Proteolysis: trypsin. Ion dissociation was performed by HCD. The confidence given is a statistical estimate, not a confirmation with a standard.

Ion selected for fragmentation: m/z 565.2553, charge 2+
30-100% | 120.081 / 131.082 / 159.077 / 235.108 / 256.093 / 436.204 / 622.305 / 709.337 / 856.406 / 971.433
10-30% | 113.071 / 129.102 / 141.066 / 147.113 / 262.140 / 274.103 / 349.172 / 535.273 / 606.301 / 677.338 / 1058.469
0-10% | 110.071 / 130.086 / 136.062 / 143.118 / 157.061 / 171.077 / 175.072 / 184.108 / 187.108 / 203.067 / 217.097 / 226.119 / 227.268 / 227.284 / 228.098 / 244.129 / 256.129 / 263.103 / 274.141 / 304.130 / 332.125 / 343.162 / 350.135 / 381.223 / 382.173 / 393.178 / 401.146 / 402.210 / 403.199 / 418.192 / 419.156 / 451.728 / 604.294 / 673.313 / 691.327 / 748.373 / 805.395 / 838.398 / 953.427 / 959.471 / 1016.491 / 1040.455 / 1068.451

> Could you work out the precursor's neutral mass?
1128.496 Da = 2 × (m/z − 1.00728).

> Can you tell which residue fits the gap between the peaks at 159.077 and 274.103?
That is a gap of 115.026, so it matches aspartate (D) (residue mass 115.027).

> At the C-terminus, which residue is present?
The residue is lysine (K).

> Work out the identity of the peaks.
147.11 y1 | 262.14 y2 | 349.17 y3 | 436.20 y4 | 535.27 y5 | 622.31 y6 | 709.34 y7 | 856.41 y8 | 971.43 y9 | 1058.47 y10 | 159.08 b2 | 274.10 b3 | 129.10 y1-H2O | 130.09 y1-NH3 | 244.13 y2-H2O | 418.19 y4-H2O | 604.29 y6-H2O | 691.33 y7-H2O | 838.40 y8-H2O | 953.43 y9-H2O | 1040.46 y10-H2O | 141.07 b2-H2O | 256.09 b3-H2O | 131.08 a2 | 157.06 int(SS-H2O) | 175.07 int(SS) | 187.11 int(SV) | 203.07 int(SD) | 217.10 int(FS-H2O) | 235.11 int(FS) | 256.13 int(SSV-H2O) | 263.10 int(DF) | 274.14 int(SSV) | 332.13 int(SDF-H2O) | 350.14 int(SDF) | 120.08 F immonium

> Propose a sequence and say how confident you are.
ASDFSSVSSDK [confident]

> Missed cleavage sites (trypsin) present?
No site was missed.

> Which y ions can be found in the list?
y1, y2, y3, y4, y5, y6, y7, y8, y9 and y10.